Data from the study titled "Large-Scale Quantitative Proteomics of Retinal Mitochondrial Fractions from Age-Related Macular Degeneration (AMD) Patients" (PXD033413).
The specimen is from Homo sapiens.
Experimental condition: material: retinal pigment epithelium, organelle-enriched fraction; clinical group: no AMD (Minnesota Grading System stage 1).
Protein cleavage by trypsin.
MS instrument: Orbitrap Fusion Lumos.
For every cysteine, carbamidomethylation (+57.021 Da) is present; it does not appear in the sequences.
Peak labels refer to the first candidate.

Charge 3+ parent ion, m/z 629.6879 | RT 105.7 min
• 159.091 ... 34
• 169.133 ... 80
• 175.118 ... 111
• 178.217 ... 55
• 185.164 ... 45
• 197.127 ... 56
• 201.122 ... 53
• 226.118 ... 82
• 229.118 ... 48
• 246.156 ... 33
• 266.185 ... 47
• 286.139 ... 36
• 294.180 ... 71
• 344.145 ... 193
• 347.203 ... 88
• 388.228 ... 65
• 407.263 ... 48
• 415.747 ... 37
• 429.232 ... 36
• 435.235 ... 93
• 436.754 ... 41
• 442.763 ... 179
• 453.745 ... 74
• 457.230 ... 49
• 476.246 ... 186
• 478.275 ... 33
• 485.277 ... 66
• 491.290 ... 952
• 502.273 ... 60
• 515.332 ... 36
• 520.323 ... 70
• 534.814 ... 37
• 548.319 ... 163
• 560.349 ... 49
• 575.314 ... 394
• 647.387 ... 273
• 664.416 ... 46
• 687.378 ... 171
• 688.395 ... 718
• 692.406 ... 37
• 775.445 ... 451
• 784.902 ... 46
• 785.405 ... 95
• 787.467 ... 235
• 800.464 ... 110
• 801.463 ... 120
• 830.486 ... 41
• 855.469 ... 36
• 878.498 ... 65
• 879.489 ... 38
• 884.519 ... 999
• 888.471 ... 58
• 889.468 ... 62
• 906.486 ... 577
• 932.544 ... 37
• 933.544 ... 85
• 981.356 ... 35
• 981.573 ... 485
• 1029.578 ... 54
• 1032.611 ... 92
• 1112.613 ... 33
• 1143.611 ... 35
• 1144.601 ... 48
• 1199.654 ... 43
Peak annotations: 175.118 [y1 +R], 246.156 [y2 +A], 347.203 [y3 +T], 476.246 [y4 +E], 575.314 [y5 +V], 688.395 [y6 +I], 787.467 [y7 +V], 884.519 [y8 +P], 442.763 [y8++], 981.573 [y9 +P], 491.290 [y9++], 1112.613 [y10 +M], 435.235 [b4], 548.319 [b5 +L], 647.387 [b6 +V], 775.445 [b7 +Q], 388.228 [b7++], 906.486 [b8 +M], 453.745 [b8++], 502.273 [b9++ +P], 1199.654 [b11 +PV], 888.471 [b8-H2O], 520.323 [a5], 169.133 [internal-PV-CO], 197.127 [internal-PV], 201.122 [internal-VE-CO], 229.118 [internal-VE], 294.180 [internal-PPV], 407.263 [internal-PPVI], 478.275 [internal-HLVQ], 889.468 [b8-H2O M+1]
Best hit: SPLHLVQMPPVIVETAR
Estimated confidence: almost certain
Other possibilities: none
Modifications: none; Formula: C85H143N23O23S; Calculated monoisotopic mass: 1886.0448 Da; Mass error: -1.5 ppm; Bonds covered: 13 of 16; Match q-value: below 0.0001; Protein match: Phosphatidylinositol 4-kinase type 2-alpha (PI4K2A, Q9BTU6); Location: 439-455; Organism: Homo sapiens